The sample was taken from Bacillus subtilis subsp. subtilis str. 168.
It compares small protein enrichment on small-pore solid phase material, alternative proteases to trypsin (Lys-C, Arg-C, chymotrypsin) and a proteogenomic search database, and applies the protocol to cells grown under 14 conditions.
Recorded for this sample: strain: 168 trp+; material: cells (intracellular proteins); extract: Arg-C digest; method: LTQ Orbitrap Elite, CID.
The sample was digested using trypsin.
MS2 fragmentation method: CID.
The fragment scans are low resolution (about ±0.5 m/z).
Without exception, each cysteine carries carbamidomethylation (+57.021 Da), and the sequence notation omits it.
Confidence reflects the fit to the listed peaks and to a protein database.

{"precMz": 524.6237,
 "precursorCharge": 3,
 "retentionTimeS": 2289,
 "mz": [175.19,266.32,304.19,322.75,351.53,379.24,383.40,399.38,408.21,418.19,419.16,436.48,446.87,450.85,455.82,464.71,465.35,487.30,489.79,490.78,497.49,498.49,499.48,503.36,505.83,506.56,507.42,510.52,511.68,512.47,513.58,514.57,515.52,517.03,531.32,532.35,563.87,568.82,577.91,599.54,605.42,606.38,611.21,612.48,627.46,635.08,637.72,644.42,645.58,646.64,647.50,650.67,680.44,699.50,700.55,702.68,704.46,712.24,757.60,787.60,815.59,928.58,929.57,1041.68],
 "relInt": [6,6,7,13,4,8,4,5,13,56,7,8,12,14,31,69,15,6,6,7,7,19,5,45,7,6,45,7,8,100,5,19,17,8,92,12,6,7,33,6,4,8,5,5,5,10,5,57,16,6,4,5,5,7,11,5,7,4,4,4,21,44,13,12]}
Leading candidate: LRDLTTDLIINER
Chance of being right: 99%
Not ruled out: n/a
PTMs: none | Formula: C67H118N20O23 | Calculated monoisotopic mass: 1570.8679 Da | Share of listed intensity explained: 67% | Backbone bonds with an ion: 9 of 12 | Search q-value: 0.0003 | From protein: Large ribosomal subunit protein bL17 (rplQ, P20277) | Location: 17-29 | Measured neutral mass: 1570.849 Da | Order taken from the database: L1-L4
Annotation: y1 (175.19), y4++ (266.32), y2 (304.19), y5++ (322.75), y6++ (379.24), b7++ (408.21), y3 (418.19), y3 M+1 (419.16), b8-H2O++ (455.82), b8++ (464.71), b4 (498.49), b4 M+1 (499.48), b9-H2O++ (512.47), y4 (531.32), y4 M+1 (532.35), b10++ (577.91), b5 (599.54), y5-NH3 (627.46), b11++ (635.08), y5 (644.42), y5 M+1 (645.58), b12++ (699.50), b6 (700.55), y6 (757.60), b7 (815.59), b8 (928.58), b8 M+1 (929.57), b9 (1041.68)